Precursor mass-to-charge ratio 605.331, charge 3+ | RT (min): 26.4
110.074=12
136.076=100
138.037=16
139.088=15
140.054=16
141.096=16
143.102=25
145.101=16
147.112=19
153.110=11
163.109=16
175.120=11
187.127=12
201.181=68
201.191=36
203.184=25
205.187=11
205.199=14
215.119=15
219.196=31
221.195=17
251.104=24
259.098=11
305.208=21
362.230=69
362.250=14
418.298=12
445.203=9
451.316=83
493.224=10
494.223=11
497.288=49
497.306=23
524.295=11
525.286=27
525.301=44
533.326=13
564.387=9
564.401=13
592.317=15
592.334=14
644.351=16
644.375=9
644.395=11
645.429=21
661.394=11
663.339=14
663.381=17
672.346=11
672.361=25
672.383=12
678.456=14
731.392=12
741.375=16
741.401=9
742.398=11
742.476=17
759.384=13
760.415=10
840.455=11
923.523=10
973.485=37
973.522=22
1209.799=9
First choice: [iTRAQ8plex]-GYFSVDYNLK[iTRAQ8plex]
Match confidence: 0.99
Theoretical neutral mass: 1812.9872 Da; Bonds covered: 8 of 9; Measured neutral mass: 1812.971 Da; Order taken from the database: V5-D6
Matched peaks: {"136.08": "imm. Y", "451.32": "y1", "362.23": "b1", "525.30": "b2", "973.49": "b6", "672.36": "b3", "497.31": "a2", "305.21": "cleaved tag", "741.38": "b4-H2O", "678.46": "y3", "564.40": "y2", "759.38": "b4", "840.46": "b5-H2O", "644.38": "a3"}

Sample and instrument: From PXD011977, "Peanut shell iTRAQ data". Sample origin: Arachis hypogaea. The sample: run type: fraction series; material: shell; extract: high-pH reversed-phase peptide fraction; itraq channels: mixed treatment conditions. The proteins underwent trypsin digestion. Acquired on TripleTOF 5600.